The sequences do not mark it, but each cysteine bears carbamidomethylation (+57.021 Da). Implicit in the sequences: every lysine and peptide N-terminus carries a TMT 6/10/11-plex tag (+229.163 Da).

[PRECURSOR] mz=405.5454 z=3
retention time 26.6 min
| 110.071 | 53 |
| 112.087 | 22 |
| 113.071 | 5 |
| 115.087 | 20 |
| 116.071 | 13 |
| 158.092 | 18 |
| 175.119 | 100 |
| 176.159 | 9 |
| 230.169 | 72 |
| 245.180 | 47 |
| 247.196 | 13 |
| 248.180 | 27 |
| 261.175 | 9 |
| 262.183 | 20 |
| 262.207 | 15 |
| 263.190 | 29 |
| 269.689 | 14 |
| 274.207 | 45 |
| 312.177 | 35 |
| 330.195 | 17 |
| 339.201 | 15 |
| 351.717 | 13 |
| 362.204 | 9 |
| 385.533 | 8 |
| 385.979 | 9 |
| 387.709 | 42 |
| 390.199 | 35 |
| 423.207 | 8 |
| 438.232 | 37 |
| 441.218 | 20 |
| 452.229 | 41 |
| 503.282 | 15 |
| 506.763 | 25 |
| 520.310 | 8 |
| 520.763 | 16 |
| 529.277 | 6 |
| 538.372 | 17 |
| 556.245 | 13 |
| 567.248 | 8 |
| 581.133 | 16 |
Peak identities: 175.119 = y1 | 312.177 = y2 | 441.218 = y3 | 556.245 = y4 | 390.199 = b1 | 503.282 = b2 | 330.195 = b3^2 | 387.709 = b4^2 | 452.229 = b5^2 | 520.763 = b6^2 | 158.092 = y1-NH3 | 423.207 = y3-H2O | 362.204 = a1 | 110.071 = H immonium | 112.087 = R-NH3 immonium | 230.169 = tag ion
Interpretation: CLRDEHR 99%
Molecular formula: C46[13C]4H84N17[15N]O15S; Calculated mass: 1213.6189 Da; Share of listed intensity explained: 55%; Source protein: 7-dehydrocholesterol reductase (Dhcr7, O88455); Position in protein: 440-446

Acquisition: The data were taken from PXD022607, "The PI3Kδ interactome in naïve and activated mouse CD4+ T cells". The sample material stems from Mus musculus. Experimental condition: material: CD4+ T cell blasts; extract: streptavidin affinity purification; mixed: p110δ-AviTag vs control pull-down, unstimulated vs TCR-stimulated. For digestion, trypsin was used. Instrument used: Q Exactive Plus. Fragmentation used: HCD.